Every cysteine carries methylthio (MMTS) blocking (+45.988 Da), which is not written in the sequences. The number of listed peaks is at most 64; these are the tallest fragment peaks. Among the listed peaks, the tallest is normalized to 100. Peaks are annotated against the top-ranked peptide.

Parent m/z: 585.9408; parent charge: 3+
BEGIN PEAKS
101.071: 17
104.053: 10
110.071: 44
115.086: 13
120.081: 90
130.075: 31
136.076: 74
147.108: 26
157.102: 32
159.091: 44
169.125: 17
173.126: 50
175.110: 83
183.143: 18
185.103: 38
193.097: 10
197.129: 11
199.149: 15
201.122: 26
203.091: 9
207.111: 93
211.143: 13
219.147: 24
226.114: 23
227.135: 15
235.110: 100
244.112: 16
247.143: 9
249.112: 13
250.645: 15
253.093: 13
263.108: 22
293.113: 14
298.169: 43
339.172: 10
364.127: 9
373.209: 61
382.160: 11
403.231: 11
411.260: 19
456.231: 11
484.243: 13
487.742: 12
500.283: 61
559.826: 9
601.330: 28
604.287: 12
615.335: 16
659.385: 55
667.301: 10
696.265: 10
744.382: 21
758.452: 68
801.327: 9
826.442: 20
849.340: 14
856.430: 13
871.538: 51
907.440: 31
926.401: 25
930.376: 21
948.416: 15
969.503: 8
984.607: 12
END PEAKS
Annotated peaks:
101.071,Imm-Q
110.071,Imm-H
120.081,Imm-F
159.091,Imm-W
207.111,a2
235.110,b2
250.645,y4²⁺
403.231,y3
500.283,y4
601.330,y5
604.287,y10²⁺
801.327,b6
826.442,y7
930.376,b7
Proposed sequence: SFWQHDEPQTPLDR
Chance of being right: 99%
Lower-ranked matches: -
Chemical formula: C78H110N22O25 | Theoretical neutral mass: 1754.8012 Da | Mass error: -0.4 ppm | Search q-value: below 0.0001 | Protein: Apolipoprotein A-I (APOA1, P08250) | Protein's organism: Gallus gallus | Neutral mass: 1754.801 Da | Stretches of unproven order: S1-F2, W3-Q4, H5-D6, P8-Q9, L12-R14
Apparently also in the isolation window: SPILVATAVAAR, charge 2, m/z 584.86; its peaks: b4 411.260, y7 659.385, y8 758.452, y9 871.538

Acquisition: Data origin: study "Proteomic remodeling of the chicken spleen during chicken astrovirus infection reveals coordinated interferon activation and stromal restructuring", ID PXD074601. Sampled organism(s): Gallus gallus. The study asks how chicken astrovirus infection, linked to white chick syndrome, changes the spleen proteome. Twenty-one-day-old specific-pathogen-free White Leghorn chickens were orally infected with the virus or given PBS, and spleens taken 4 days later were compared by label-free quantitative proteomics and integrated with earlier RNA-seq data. Spleen homogenized in SDS buffer, FASP digestion with trypsin/LysC after TCEP reduction and MMTS alkylation; nanoAcquity UPLC RP-18 160 min gradient, Q Exactive, data-dependent top-12 MS/MS, label-free quantification. The sample: strain: specific-pathogen-free White Leghorn; material: spleen; time: 4 days post-infection. Proteins were digested with trypsin. Measurements were performed with Q Exactive as the instrument.